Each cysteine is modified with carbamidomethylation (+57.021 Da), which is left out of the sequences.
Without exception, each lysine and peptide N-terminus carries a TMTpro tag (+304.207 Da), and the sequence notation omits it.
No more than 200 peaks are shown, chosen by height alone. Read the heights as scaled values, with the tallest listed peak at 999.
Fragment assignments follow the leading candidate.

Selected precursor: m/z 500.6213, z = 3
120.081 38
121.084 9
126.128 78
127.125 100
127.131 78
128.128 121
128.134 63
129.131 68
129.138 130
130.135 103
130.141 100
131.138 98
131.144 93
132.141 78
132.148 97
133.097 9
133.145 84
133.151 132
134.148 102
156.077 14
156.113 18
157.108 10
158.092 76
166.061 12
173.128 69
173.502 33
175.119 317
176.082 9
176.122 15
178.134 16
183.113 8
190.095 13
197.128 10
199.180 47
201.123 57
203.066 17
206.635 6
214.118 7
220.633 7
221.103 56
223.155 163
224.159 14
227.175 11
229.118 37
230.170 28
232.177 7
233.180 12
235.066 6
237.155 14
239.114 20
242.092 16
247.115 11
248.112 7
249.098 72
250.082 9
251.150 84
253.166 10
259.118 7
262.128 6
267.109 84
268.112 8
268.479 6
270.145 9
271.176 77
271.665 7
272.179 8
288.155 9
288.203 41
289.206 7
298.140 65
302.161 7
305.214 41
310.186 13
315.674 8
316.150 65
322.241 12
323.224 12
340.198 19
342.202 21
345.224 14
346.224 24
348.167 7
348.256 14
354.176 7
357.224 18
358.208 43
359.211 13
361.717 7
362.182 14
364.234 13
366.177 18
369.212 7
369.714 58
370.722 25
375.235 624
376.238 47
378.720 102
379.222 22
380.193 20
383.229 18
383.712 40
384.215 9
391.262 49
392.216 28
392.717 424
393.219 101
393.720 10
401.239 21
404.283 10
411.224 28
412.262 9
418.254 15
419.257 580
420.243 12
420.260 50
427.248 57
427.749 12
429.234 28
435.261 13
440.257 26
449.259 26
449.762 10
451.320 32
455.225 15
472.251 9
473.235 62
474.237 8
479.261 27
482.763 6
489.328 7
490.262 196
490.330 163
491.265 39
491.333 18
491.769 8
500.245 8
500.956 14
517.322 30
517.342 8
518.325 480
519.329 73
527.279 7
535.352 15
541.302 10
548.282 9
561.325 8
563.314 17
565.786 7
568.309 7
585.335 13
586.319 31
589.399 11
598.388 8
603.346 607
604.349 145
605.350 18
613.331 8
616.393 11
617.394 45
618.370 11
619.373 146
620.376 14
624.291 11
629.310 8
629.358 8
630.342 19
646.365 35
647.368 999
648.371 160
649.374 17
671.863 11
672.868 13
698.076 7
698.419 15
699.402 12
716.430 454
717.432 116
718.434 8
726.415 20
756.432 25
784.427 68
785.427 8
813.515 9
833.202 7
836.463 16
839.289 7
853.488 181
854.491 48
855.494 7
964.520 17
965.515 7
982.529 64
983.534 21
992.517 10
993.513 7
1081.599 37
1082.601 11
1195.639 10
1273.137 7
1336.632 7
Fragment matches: {"175.119": "y1", "288.203": "y2", "375.235": "y3", "490.262": "y4", "603.346": "y5", "716.430": "y6", "853.488": "y7", "427.248": "y7(2+)", "982.529": "y8", "1081.599": "y9", "541.302": "y9(2+)", "419.257": "b1", "518.325": "b2", "647.368": "b3", "784.427": "b4", "392.717": "b4(2+)", "449.259": "b5(2+)", "563.314": "b7(2+)", "157.108": "y1-H2O", "158.092": "y1-NH3", "271.176": "y2-NH3", "357.224": "y3-H2O", "358.208": "y3-NH3", "472.251": "y4-H2O", "473.235": "y4-NH3", "585.335": "y5-H2O", "586.319": "y5-NH3", "698.419": "y6-H2O", "699.402": "y6-NH3", "836.463": "y7-NH3", "964.520": "y8-H2O", "482.763": "y8-H2O(2+)", "629.358": "b3-H2O", "630.342": "b3-NH3", "383.712": "b4-H2O(2+)", "440.257": "b5-H2O(2+)", "391.262": "a1", "490.330": "a2", "619.373": "a3", "756.432": "a4", "173.128": "internal SL-CO", "183.113": "internal SL-H2O", "199.180": "internal II-CO", "201.123": "internal SL", "203.066": "internal DS", "223.155": "internal HI-CO", "227.175": "internal II", "229.118": "internal VE", "239.114": "internal EH-CO", "249.098": "internal EH-H2O", "251.150": "internal HI", "267.109": "internal EH", "298.140": "internal IDS-H2O", "316.150": "internal IDS", "342.202": "internal IID", "348.167": "internal VEH-H2O", "362.182": "internal EHI-H2O", "364.234": "internal HII", "366.177": "internal VEH", "380.193": "internal EHI", "429.234": "internal IIDS", "479.261": "internal VEHI", "305.214": "cleaved tag", "126.128": "reporter", "127.125": "reporter", "127.131": "reporter", "128.128": "reporter", "128.134": "reporter", "129.131": "reporter", "129.138": "reporter", "130.135": "reporter", "130.141": "reporter", "131.138": "reporter", "131.144": "reporter", "132.141": "reporter", "132.148": "reporter", "133.145": "reporter", "133.151": "reporter", "134.148": "reporter", "176.122": "y1 13C", "224.159": "internal HI-CO 13C", "268.112": "internal EH 13C", "272.179": "y2-NH3 13C", "289.206": "y2 13C", "359.211": "y3-NH3 13C", "376.238": "y3 13C", "384.215": "b4-H2O(2+) 13C", "393.219": "b4(2+) 13C", "393.720": "b4(2+) 13C2", "420.260": "b1 13C", "427.749": "y7(2+) 13C", "449.762": "b5(2+) 13C", "474.237": "y4-NH3 13C", "491.265": "y4 13C", "491.333": "a2 13C", "519.329": "b2 13C", "604.349": "y5 13C", "605.350": "y5 13C2", "620.376": "a3 13C", "648.371": "b3 13C", "649.374": "b3 13C2", "717.432": "y6 13C", "718.434": "y6 13C2", "785.427": "b4 13C", "854.491": "y7 13C", "855.494": "y7 13C2", "965.515": "y8-H2O 13C", "983.534": "y8 13C", "1082.601": "y9 13C"}
Likeliest peptide: NVEHIIDSLR
P(correct): 99%
PTMs: only the fixed ones
Elemental formula: C59[13C]7H111N17[15N]2O20
Theoretical neutral mass: 1498.8428 Da
Share of listed intensity explained: 88%
Cleavages seen: 9 of 9
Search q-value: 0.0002
Protein: NAD kinase 2, mitochondrial (Nadk2, Q1HCL7)
Protein's organism: Rattus norvegicus
Residues the ladder does not order: none

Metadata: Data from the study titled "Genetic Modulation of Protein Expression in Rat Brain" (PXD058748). Organism(s): Rattus norvegicus. Conditions of this sample: material: whole brain. Cleaved with trypsin. The peptide ions were fragmented by HCD; the mass spectrometer was Orbitrap Fusion.